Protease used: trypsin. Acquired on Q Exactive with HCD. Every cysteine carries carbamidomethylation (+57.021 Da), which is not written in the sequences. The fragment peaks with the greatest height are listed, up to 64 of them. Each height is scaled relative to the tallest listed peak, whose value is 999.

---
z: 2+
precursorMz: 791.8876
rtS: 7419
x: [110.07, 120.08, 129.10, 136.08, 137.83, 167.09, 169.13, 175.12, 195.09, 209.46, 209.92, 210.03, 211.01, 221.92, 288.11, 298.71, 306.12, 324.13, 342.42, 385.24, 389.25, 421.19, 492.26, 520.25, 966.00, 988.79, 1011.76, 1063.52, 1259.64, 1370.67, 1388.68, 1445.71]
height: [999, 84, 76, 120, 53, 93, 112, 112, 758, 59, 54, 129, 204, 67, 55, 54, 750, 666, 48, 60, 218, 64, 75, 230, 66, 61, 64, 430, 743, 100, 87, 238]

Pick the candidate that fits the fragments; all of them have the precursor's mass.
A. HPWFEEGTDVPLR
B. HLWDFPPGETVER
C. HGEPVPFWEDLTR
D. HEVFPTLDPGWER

C, sequence HGEPVPFWEDLTR.

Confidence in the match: high
Explained peaks: H immonium (110.07); F immonium (120.08); a2 (167.09); y1 (175.12); b2 (195.09); b3-H2O (306.12); b3 (324.13); y3 (389.25); b4 (421.19); a5 (492.26); b5 (520.25); y8 (1063.52); y10 (1259.64); y11-H2O (1370.67); y11 (1388.68); y12 (1445.71)